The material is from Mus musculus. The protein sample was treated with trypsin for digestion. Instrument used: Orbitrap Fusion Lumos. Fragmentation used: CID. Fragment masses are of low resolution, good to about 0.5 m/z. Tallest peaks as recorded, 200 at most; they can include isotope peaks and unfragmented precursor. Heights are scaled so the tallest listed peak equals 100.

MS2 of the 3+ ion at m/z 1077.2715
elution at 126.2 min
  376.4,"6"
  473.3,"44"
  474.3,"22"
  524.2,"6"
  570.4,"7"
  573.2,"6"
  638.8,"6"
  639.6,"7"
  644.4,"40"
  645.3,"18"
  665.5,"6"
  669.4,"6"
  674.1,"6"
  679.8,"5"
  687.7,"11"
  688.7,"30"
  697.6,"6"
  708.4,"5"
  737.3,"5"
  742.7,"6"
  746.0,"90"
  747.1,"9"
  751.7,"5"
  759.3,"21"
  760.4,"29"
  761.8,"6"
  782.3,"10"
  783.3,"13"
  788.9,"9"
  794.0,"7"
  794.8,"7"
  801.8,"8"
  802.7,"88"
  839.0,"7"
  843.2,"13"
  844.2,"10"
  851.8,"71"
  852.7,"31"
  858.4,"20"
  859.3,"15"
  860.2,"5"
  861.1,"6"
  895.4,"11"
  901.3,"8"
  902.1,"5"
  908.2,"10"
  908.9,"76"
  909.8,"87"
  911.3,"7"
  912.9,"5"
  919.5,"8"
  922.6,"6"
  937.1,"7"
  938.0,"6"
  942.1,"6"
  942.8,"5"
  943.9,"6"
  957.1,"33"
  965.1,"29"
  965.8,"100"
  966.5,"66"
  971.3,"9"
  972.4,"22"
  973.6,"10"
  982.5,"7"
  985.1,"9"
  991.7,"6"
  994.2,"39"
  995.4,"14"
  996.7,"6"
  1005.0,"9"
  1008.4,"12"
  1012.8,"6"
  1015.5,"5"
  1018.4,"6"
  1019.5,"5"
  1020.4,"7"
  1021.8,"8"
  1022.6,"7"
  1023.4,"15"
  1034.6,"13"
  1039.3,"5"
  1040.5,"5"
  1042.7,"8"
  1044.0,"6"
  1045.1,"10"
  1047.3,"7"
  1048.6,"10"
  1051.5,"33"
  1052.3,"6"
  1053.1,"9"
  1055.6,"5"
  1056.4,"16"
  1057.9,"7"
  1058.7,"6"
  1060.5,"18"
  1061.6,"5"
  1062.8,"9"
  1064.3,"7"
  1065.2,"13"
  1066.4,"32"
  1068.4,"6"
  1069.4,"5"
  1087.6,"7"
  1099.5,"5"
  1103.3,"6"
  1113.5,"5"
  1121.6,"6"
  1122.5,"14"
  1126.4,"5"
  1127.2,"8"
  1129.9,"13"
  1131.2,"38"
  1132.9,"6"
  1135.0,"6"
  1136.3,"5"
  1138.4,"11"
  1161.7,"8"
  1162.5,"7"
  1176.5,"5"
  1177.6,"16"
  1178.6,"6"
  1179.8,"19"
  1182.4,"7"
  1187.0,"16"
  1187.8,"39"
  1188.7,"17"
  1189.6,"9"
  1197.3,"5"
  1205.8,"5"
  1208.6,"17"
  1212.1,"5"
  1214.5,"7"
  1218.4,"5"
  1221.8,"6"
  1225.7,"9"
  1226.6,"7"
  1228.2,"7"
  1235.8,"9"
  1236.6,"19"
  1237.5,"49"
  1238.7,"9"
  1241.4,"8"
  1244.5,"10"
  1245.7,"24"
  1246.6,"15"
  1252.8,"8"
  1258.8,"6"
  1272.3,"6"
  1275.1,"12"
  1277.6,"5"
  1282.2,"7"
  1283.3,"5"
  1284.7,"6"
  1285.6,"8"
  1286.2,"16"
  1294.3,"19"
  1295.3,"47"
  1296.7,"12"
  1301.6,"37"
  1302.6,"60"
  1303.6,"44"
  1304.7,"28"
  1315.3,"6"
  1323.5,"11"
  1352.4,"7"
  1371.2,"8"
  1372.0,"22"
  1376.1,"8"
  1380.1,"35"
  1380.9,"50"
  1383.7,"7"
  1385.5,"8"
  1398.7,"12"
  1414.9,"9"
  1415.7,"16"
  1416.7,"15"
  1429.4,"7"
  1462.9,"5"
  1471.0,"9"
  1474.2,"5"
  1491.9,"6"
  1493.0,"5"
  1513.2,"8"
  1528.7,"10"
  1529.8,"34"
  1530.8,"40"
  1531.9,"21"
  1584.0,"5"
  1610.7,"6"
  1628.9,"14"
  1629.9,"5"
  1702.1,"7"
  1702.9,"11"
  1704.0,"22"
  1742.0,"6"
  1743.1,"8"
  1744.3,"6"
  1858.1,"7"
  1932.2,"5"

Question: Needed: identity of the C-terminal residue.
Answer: Residue: lysine (K).

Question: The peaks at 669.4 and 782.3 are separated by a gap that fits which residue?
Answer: Here the gap is 112.9, a match for leucine or isoleucine (L/I) with its residue mass of 113.1.

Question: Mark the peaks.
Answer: 473.3 [y2], 644.4 [y4], 759.3 [y5], 858.4 [y6], 971.3 [y7], 1187.8 [y9], 1244.5 [y10], 1301.6 [y11], 1414.9 [y12], 1528.7 [y13], 669.4 [b4], 782.3 [b5], 1161.7 [b8], 1702.1 [b13], 851.8 [b13^2], 908.9 [b14^2], 965.1 [b15^2], 1187.0 [b20^2], 1236.6 [b21^2], 1177.6 [b20-H2O^2], 645.3 [y4 13C], 1188.7 [y9 13C]

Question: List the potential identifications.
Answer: [+229.1629]-VLQVLHQNNVDLVNIGGTDIVDGNPK[+229.1629] (firm)

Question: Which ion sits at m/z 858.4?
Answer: The ion at m/z 858.4 is y6, corresponding to the last 6 residues (VDGNPK), charge 1+.

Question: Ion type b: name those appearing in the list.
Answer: b4, b5, b8, b13, b14, b15, b20 and b21.